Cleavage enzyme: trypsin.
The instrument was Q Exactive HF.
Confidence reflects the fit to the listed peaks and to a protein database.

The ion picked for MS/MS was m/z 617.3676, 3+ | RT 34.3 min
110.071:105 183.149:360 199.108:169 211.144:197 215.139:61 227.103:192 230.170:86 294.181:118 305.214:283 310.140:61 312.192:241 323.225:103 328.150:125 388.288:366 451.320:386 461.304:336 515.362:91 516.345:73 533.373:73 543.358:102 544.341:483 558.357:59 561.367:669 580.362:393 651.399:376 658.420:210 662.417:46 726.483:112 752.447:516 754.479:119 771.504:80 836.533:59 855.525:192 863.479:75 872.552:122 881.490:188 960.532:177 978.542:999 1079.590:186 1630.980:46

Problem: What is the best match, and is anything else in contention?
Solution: QK[TMTpro]PITPETAEK[TMTpro]
Confidence: almost certain, 99%

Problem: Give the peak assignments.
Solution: 451.320 = y_1, 580.362 = y_2, 651.399 = y_3, 752.447 = y_4, 881.490 = y_5, 978.542 = y_6, 1079.590 = y_7, 561.367 = b_2, 658.420 = b_3, 771.504 = b_4, 872.552 = b_5, 863.479 = y_5-H2O, 960.532 = y_6-H2O, 543.358 = b_2-H2O, 544.341 = b_2-NH3, 754.479 = b_4-NH3, 855.525 = b_5-NH3, 533.373 = a_2, 183.149 = int. PI-CO, 199.108 = int. TP, 211.144 = int. PI, 215.139 = int. IT, 227.103 = int. PE, 294.181 = int. PIT-H2O, 310.140 = int. TPE-H2O, 312.192 = int. PIT, 328.150 = int. TPE, 305.214 = intact tag

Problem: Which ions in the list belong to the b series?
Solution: b2, b3, b4 and b5.

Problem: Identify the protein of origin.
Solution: Cell division control protein 42 homolog (Cdc42, Q8CFN2), residues 134 to 144.